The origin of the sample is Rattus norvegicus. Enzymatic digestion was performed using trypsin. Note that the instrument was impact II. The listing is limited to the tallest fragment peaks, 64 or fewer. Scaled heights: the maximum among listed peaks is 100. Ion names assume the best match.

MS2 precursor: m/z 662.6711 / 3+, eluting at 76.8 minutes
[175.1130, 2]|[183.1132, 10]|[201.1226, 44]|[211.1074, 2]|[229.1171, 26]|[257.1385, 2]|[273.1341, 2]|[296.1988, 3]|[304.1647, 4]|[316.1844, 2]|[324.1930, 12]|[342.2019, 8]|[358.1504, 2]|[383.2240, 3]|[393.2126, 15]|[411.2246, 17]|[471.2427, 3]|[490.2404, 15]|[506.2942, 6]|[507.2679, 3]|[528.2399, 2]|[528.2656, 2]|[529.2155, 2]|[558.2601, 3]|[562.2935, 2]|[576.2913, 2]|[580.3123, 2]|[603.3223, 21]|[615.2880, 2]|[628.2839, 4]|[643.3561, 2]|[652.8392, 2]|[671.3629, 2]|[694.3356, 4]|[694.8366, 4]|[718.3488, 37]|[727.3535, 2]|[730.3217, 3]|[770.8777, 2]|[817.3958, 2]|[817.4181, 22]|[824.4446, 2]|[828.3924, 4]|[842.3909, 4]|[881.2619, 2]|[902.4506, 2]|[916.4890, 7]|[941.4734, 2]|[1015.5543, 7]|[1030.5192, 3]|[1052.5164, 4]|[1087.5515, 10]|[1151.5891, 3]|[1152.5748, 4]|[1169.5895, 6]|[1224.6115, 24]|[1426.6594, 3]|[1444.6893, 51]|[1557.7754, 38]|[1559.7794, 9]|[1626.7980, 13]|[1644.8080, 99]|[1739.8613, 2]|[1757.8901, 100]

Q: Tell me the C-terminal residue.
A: That is arginine (R).

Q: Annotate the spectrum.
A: {"304.1647": "y2 +ER", "490.2404": "y3 +W", "603.3223": "y4 +L", "718.3488": "y5 +D", "817.4181": "y6 +V", "916.4890": "y7 +V", "1030.5192": "y8 +N", "1087.5515": "y9 +G", "1224.6115": "y10 +H", "694.3356": "y11(2+) +Y", "1444.6893": "y12 +G", "1557.7754": "y13 +L", "1644.8080": "y14 +S", "1757.8901": "y15 +L", "229.1171": "b2 +EV", "342.2019": "b3 +L", "1169.5895": "b11", "770.8777": "y13-17(2+)", "1626.7980": "y14-18", "1739.8613": "y15-18", "211.1074": "b2-18", "324.1930": "b3-18", "411.2246": "b4-18", "1052.5164": "b10-18", "1151.5891": "b11-18", "1152.5748": "b11-17", "576.2913": "b11-18(2+)", "201.1226": "a2", "358.1504": "GYH internal", "694.8366": "y11(2+)+i"}

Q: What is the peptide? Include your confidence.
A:
1. EVLSLGYHGNVVDLWER [0.99]

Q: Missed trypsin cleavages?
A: No missed sites.